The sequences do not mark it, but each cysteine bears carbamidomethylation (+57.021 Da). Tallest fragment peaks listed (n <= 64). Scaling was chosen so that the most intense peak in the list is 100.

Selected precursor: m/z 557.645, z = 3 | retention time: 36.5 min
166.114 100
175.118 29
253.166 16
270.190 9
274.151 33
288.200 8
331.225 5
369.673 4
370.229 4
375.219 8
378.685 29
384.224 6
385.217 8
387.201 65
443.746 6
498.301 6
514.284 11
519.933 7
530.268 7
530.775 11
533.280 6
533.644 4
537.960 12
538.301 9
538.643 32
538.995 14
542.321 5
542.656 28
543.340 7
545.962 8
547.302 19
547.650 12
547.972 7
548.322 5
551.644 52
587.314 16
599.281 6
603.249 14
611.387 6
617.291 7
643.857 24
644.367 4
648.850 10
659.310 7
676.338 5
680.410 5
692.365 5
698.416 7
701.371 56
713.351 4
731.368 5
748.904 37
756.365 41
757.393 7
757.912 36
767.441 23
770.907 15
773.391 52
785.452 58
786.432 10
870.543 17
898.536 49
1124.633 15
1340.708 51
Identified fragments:
| m/z | ion |
|---|---|
| 166.114 | y2^2 |
| 175.118 | y1 |
| 253.166 | b2-NH3 |
| 270.190 | b2 |
| 274.151 | y4^2 |
| 331.225 | y2 |
| 378.685 | y6-NH3^2 |
| 384.224 | b7-H2O^2 |
| 385.217 | b3 |
| 387.201 | y6^2 |
| 443.746 | y7^2 |
| 498.301 | b4 |
| 530.268 | y4-NH3 |
| 530.775 | y9^2 |
| 547.302 | y4 |
| 551.644 | precursor-H2O^3 |
| 587.314 | y10^2 |
| 599.281 | int(PESER) |
| 611.387 | b5 |
| 643.857 | y11^2 |
| 659.310 | y5-NH3 |
| 676.338 | y5 |
| 680.410 | b6-H2O |
| 692.365 | y12-H2O^2 |
| 698.416 | b6 |
| 701.371 | y12^2 |
| 748.904 | b13^2 |
| 756.365 | y6-NH3 |
| 767.441 | b7-H2O |
| 770.907 | y13-NH3^2 |
| 773.391 | y6 |
| 785.452 | b7 |
| 870.543 | a8 |
| 898.536 | b8 |
| 1124.633 | b10 |
| 1340.708 | b12 |
Best hit: IRDILSSLPESERR [secure, 99%]
Modified residues: none
Formula: C70H123N23O24
Intensity explained: 76%
From protein: Acetyl-CoA carboxylase ACC1 (ACC1, S8FE00)
Protein's organism: Toxoplasma gondii

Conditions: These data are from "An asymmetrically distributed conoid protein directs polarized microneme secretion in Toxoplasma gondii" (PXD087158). The sample was prepared from Toxoplasma gondii ME49. Conditions of this sample: extract: streptavidin enrichment of biotinylated proteins, in-gel tryptic digest. For digestion, trypsin was used.